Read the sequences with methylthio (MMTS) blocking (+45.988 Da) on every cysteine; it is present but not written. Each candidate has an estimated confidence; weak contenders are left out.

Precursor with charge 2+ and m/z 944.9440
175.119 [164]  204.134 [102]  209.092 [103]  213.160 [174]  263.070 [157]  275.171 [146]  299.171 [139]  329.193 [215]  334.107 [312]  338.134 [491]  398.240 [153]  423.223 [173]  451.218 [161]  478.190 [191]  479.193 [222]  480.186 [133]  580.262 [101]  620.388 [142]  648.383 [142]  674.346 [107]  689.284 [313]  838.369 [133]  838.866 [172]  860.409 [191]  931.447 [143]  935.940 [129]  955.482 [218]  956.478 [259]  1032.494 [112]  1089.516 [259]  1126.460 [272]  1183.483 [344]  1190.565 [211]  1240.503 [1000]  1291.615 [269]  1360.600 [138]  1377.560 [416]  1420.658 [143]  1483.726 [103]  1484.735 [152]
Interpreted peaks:
204.134: y2+
275.171: y3+
674.346: y8+
860.409: y10+
931.447: y11+
1032.494: y12+
1089.516: y13+
1190.565: y14+
1291.615: y15+
1420.658: y16+
209.092: b2-H2O+
338.134: b3-H2O+
451.218: b4-H2O+
580.262: b5-H2O+
935.940: precursor-H2O++
Likeliest peptide: EPELETTGTAGEGEAAAAGK 99%
Modified residues: none | Error: +1.9 ppm | Protein match: ATP-dependent RNA helicase DDX51 (Ddx51, Q6P9R1) | Position in protein: 46-65 | Organism: Mus musculus | Observed mass: 1887.873 Da | Residues the ladder does not order: E1-L4, G11-E12, G13-A17, G19-K20
Looks chimeric with: VLGQLHGGPSSCSATGTNR, 2+, precursor 944.44. Ions: y1+ 175.119, b2+ 213.160, b4+ 398.240, b6+ 648.383, y11+ 1126.460, y12+ 1183.483, y13+ 1240.503, y14+ 1377.560

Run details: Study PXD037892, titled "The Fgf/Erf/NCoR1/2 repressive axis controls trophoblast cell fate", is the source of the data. The origin of the sample is Mus musculus. Experimental condition: strain: TSGFP trophoblast stem cell line; material: trophoblast stem cells; genotype: Tbl1x-3xFlag overexpression; treatment: PD0325901; dose: 3 µM; extract: anti-FLAG co-immunoprecipitation of nuclear extract, on-bead digest; method: Orbitrap Fusion Lumos. The digestion used trypsin. Fragmentation mode: HCD.